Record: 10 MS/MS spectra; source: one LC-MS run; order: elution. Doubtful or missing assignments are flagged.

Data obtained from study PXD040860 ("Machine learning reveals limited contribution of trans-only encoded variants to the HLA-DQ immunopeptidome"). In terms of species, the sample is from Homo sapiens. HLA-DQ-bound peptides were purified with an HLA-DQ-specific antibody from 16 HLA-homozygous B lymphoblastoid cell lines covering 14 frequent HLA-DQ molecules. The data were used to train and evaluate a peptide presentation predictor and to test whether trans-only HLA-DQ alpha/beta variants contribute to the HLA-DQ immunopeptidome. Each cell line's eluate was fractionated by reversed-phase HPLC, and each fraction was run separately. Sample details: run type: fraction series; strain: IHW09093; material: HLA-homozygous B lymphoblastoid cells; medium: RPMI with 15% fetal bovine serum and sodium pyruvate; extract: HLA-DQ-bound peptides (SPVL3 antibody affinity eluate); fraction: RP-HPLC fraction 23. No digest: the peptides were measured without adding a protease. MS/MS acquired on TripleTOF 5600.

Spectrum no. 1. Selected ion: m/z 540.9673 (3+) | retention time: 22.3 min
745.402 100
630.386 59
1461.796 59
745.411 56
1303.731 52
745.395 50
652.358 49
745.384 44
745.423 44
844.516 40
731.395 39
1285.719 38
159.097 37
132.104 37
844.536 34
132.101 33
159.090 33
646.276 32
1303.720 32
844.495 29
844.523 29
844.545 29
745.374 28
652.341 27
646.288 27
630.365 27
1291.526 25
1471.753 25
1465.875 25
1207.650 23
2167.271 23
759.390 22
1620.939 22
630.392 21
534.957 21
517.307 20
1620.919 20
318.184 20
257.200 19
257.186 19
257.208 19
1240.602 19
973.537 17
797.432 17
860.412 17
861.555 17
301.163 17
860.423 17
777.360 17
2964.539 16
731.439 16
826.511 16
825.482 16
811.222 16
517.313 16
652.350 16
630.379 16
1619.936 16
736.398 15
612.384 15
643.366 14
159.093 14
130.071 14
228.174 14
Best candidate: KVTSTLTIKESDWL - 0.99
Elemental formula: C73H121N17O24
Monoisotopic mass: 1619.8770 Da
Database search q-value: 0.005
Precursor neutral mass: 1619.880 Da
Assigned peaks:
y1	132.101
imm W	159.093
b2	228.174
y2	318.184
b5	517.307
parent-H2O+++	534.957
b6	630.379
b12-H2O++	643.366
b12++	652.358
b7	731.439
b13-H2O++	736.398
b13++	745.395
b8-H2O	826.511
b8	844.516
b12-H2O	1285.719
b12	1303.720
b13-H2O	1471.753

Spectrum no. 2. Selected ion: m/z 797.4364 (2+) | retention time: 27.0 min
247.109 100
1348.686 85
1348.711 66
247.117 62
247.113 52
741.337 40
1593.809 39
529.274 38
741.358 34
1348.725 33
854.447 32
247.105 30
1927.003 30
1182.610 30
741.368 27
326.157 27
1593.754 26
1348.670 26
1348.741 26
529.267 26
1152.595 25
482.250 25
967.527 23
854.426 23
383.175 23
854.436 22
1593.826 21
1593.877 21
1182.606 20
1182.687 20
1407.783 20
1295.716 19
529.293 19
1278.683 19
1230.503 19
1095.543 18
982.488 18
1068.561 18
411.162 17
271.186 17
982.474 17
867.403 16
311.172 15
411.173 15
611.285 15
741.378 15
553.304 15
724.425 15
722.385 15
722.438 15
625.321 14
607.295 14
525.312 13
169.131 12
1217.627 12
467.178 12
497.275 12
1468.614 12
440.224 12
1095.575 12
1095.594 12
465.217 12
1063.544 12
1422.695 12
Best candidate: GIQLNTILPDARDPA - 0.99
Elemental formula: C69H116N20O23
Monoisotopic mass: 1592.8522 Da
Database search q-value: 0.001
Precursor neutral mass: 1592.858 Da
Assigned peaks:
y4-H2O	440.224
y5	529.274
y7	741.358
y8	854.436
y9	967.527
y10	1068.561
y11	1182.610
y12-NH3	1278.683
y12	1295.716
b13	1407.783

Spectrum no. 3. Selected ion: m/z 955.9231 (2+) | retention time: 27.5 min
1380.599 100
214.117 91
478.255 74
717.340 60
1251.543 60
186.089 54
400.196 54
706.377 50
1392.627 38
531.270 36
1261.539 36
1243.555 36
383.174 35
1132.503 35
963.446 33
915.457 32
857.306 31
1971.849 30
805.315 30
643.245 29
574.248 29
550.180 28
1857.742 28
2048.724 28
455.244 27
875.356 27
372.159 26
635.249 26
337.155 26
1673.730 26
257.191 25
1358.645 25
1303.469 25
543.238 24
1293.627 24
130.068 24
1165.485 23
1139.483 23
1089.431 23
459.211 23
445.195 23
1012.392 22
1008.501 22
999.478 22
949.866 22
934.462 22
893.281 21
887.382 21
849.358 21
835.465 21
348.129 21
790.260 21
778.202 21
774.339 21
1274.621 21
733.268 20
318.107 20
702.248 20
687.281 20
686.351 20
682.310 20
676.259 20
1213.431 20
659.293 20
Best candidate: VNWMEDSDVEDLTKET - 0.90
Elemental formula: C80H123N19O33S
Monoisotopic mass: 1909.8251 Da
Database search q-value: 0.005
Precursor neutral mass: 1909.832 Da
Assigned peaks:
b2	214.117
b3-NH3	383.174
b3	400.196
y4	478.255
b5-NH3	643.245
y14++	849.358
b15-H2O++	887.382
y8	934.462
y11	1251.543
b11-NH3	1303.469
y12	1380.599

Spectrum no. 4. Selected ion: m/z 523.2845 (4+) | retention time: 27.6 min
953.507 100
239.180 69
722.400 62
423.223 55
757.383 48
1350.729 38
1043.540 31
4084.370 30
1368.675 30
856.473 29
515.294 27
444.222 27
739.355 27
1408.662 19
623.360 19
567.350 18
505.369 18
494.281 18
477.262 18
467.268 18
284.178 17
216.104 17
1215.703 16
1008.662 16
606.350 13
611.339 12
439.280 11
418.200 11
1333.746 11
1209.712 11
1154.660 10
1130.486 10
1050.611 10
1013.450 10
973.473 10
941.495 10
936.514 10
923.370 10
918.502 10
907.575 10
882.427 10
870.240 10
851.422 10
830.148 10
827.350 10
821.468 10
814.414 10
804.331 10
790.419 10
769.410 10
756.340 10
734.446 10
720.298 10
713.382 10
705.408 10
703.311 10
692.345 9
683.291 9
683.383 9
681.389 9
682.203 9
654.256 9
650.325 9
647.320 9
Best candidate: VPPEVTVLTNSPVELREPN - 0.60
Precursor neutral mass: 2089.109 Da
Assigned peaks:
b4	423.223
y8++	477.262
b7	722.400
y6	757.383
y8	953.507
b13	1333.746

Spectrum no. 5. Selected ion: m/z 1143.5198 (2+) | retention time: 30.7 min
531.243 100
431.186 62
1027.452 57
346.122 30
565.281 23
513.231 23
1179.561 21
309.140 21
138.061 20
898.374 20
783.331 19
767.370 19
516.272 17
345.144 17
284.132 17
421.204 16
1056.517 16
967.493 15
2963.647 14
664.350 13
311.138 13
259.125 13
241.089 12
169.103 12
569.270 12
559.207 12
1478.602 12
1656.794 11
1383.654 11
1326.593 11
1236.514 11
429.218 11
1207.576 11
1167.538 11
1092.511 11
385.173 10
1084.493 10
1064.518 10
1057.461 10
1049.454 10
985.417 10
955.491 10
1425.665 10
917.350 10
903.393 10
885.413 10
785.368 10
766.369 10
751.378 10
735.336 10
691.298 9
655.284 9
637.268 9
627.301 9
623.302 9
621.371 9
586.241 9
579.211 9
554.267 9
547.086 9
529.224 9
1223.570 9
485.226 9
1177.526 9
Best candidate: SLDDLQPWHSFGADSVPANTE - 0.90
Elemental formula: C100H144N26O36
Monoisotopic mass: 2285.0237 Da
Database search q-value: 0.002
Precursor neutral mass: 2285.025 Da
Assigned peaks:
y3-H2O	345.144
y3-NH3	346.122
y5-H2O	513.231
y5	531.243
b6-NH3	655.284
y9	903.393
a9	1064.518
b9	1092.511
b10	1179.561
b11	1326.593
b12	1383.654

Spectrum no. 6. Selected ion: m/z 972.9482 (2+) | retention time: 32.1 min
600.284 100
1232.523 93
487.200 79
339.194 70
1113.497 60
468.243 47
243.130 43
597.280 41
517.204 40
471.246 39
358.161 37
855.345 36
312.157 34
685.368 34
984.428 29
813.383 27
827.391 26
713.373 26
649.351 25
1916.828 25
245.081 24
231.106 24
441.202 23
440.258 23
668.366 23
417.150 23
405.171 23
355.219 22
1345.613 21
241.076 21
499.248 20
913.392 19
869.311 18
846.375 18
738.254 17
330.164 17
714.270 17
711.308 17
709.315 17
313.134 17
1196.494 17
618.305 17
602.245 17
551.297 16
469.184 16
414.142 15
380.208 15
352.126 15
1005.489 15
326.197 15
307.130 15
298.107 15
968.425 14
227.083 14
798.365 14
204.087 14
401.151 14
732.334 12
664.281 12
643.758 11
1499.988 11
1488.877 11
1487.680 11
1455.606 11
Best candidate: EDIEIIPIQEEEEEET - 0.90
Elemental formula: C82H129N17O37
Monoisotopic mass: 1943.8735 Da
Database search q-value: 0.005
Precursor neutral mass: 1943.882 Da
Assigned peaks:
b2	245.081
a3	330.164
b3	358.161
PIQE internal	468.243
b4-H2O	469.184
DIEI internal	471.246
b4	487.200
b5	600.284
b6	713.373
y10	1232.523
y11	1345.613

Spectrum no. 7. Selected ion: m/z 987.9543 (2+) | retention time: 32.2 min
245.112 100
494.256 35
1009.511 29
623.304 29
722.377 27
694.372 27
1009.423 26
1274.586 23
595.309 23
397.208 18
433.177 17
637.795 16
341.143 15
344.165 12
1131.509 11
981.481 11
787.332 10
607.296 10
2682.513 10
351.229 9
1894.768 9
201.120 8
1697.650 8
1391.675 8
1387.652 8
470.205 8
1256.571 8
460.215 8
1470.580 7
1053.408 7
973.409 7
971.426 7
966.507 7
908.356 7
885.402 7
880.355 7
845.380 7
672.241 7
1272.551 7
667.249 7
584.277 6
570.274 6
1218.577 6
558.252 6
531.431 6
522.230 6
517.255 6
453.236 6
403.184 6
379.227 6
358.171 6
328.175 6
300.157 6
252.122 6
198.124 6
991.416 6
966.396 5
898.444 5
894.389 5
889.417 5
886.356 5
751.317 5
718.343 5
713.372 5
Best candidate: FPDQFSTGEPPALDEVPE - 0.60
Precursor neutral mass: 1973.894 Da
Assigned peaks:
y2	245.112
ALD internal	300.157
PDQ internal	341.143
PALD internal	397.208
b4-H2O	470.205
PPALDE internal	623.304
b9-H2O	991.416
b9	1009.423
b12-H2O	1256.571
b12	1274.586
b13	1387.652

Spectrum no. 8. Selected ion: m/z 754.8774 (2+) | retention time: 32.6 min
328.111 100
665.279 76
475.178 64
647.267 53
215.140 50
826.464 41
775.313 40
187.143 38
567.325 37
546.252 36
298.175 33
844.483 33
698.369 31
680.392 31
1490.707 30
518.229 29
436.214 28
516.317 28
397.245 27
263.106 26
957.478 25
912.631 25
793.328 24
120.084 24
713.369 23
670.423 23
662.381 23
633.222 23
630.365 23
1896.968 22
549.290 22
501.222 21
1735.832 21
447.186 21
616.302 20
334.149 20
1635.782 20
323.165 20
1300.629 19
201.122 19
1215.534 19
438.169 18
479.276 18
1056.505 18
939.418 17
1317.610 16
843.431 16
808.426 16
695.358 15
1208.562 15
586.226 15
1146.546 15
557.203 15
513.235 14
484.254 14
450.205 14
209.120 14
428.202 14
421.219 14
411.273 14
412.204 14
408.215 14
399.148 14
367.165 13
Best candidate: TLTISSLQPDDFAT - 0.60
Precursor neutral mass: 1507.740 Da
Assigned peaks:
a2	187.143
b2	215.140
b3-H2O	298.175
PDD internal	328.111
y6-H2O	647.267
y6	665.279
y7-H2O	775.313
y7	793.328
b8-H2O	826.464
b8	844.483
b12-H2O	1300.629

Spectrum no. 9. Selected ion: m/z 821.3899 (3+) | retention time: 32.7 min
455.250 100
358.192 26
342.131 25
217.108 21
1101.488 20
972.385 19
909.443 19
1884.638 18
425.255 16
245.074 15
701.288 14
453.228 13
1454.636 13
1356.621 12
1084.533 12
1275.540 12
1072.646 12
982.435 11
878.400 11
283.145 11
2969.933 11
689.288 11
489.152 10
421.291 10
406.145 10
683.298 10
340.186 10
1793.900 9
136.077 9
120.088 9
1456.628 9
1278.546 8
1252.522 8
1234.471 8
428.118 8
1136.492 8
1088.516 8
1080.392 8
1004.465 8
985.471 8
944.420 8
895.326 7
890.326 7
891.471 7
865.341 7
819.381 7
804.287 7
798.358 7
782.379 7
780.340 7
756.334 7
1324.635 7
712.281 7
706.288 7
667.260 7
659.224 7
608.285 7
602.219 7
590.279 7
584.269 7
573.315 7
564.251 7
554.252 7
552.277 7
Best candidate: IDEDEVAAEEPNAAVPDEIPPLE - 0.90
Elemental formula: C106H164N24O43
Monoisotopic mass: 2461.1384 Da
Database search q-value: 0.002
Precursor neutral mass: 2461.148 Da
Assigned peaks:
y3-H2O	340.186
y3	358.192
y4	455.250
b5	602.219
b6	701.288
y8	909.443

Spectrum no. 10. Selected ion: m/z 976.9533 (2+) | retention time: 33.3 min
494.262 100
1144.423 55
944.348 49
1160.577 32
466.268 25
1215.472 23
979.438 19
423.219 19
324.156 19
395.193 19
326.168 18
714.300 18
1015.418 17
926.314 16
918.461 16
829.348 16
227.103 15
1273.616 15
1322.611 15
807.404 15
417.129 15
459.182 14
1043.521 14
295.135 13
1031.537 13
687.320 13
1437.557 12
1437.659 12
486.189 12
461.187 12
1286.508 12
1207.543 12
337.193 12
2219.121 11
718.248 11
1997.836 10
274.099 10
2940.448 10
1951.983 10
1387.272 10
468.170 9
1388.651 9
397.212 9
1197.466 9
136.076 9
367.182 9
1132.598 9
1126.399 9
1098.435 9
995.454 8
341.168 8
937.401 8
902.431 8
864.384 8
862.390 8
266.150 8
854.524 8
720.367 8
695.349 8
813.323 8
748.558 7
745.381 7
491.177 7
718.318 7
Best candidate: APPEVPESGDLDDDAEAIL - 0.90
Elemental formula: C83H129N19O35
Monoisotopic mass: 1951.8898 Da
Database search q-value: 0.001
Precursor neutral mass: 1951.892 Da
Assigned peaks:
b3	266.150
b4	395.193
a5	466.268
b5	494.262
b10	979.438
b12	1207.543